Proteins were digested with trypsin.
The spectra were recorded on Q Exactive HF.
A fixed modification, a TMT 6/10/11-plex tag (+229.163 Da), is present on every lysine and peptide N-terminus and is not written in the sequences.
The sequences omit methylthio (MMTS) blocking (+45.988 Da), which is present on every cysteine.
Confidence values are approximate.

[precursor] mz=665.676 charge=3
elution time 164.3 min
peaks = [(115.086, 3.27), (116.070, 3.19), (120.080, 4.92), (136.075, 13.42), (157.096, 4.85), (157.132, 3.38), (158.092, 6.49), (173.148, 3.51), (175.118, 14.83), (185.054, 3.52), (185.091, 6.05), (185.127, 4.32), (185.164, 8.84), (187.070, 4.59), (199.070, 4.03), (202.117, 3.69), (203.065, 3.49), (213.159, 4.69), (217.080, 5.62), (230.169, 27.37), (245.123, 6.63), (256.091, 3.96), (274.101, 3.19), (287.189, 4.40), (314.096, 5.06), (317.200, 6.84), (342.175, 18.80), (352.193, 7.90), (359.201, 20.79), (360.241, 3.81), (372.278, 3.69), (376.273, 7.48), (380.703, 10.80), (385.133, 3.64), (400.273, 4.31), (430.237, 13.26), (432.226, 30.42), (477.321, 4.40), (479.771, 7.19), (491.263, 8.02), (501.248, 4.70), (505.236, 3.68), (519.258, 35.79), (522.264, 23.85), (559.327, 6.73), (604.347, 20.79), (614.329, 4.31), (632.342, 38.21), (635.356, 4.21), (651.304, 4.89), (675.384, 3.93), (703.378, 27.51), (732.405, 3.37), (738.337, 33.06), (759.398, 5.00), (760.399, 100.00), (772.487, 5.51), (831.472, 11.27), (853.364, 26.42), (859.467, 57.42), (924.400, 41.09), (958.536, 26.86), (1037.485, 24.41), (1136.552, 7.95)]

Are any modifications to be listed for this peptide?
No, there is none to report.

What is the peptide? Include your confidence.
{"SDSLAGVVIADSEYPSR": "99%"}

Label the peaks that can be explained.
y1 175.118, y3 359.201, y4 522.264, y5 651.304, y6 738.337, y7 853.364, y8 924.400, y9 1037.485, y10 1136.552, b1 317.200, b2 432.226, b3 519.258, b4 632.342, b5 703.378, b6 760.399, b7 859.467, b8 958.536, y1-NH3 158.092, y2-NH3 245.123, y3-NH3 342.175, y4-NH3 505.236, b3-H2O 501.248, b4-H2O 614.329, a3 491.263, a4 604.347, a5 675.384, a6 732.405, a7 831.472, GV internal 157.096, LA-CO internal 157.132, DS-H2O internal 185.054, PS internal 185.091, LA internal 185.127, VI-CO internal 185.164, AD internal 187.070, SE-H2O internal 199.070, DS internal 203.065, VI internal 213.159, SE internal 217.080, ADS-H2O internal 256.091, ADS internal 274.101, imm. Y 136.075, cleaved tag 230.169